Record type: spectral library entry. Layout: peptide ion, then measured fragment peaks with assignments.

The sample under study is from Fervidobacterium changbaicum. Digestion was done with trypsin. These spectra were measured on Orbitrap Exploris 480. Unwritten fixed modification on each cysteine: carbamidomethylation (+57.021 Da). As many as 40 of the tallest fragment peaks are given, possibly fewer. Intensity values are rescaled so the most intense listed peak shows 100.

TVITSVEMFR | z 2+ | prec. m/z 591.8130
120.081/18 = immonium F; 129.102/17; 136.076/12; 147.112/4; 157.133/5; 169.096/7; 169.133/4; 173.128/100 = a_2;
175.118/15 = y_1; 183.149/4; 187.143/7 = int(IT-CO); 197.128/5 = int(IT-H2O); 201.123/57 = b_2; 207.112/20; 215.137/8 = int(IT); 226.546/56;
226.577/6; 229.152/7; 235.106/8; 276.101/13; 282.180/9; 300.111/7; 314.205/6 = b_3; 317.136/8;
401.252/5; 450.267/4; 453.224/9 = y_3; 564.318/4; 582.268/11 = y_4; 586.287/4; 681.339/13 = y_5; 739.859/4;
758.409/7; 768.367/35 = y_6; 806.393/4; 869.418/64 = y_7; 878.453/7; 949.487/9; 982.501/57 = y_8; 984.492/7
How sure: high, 99%

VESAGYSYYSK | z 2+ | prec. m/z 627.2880
129.102/24 = y_1-H2O; 130.086/9 = y_1-NH3; 131.081/12 = int(SA-CO); 131.118/11; 133.043/17; 136.075/23 = immonium Y; 147.112/21 = y_1; 159.076/8 = int(SA);
175.118/26; 178.054/8; 183.113/9; 183.149/13; 201.123/100 = a_2; 211.143/9; 226.552/63; 229.118/60 = b_2;
234.144/20 = y_2; 251.102/8 = int(YS); 282.181/7; 298.140/13 = b_3-H2O; 316.150/10 = b_3; 351.163/8; 397.207/23 = y_3; 434.218/11;
521.250/28; 531.267/8; 541.746/7; 560.271/17 = y_4; 598.392/29; 647.305/24 = y_5; 650.292/15; 747.298/9;
764.331/24; 765.320/9; 810.357/9 = y_6; 867.388/49 = y_7; 924.373/10; 938.419/14 = y_8; 1025.455/58 = y_9; 1154.492/12 = y_10
How sure: high, 99%

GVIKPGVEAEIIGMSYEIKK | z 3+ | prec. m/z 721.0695
120.081/11; 129.102/93 = a_2; 130.087/8 = y_1-NH3; 147.113/22 = y_1; 157.097/13 = b_2; 185.128/27; 199.181/8; 201.087/8 = int(EA);
226.553/28; 229.155/10; 242.186/13 = a_3; 258.145/13; 261.160/8; 275.209/14 = y_2; 276.156/27; 277.119/7;
298.212/52; 388.290/9 = y_3; 423.223/82; 445.282/11; 461.239/15; 534.791/8 = y_9^2+; 536.308/29; 574.324/8;
583.267/15; 651.420/8 = b_7; 711.364/14; 767.430/16 = y_6; 780.458/17 = b_8; 824.451/17; 851.494/19 = b_9; 882.480/11;
882.969/10; 898.472/14 = y_7; 937.511/7 = y_17-H2O^2+; 955.492/100 = y_8; 980.541/71 = b_10; 1068.574/47 = y_9; 1093.625/33 = b_11; 1181.671/9 = y_10
How sure: high, 99%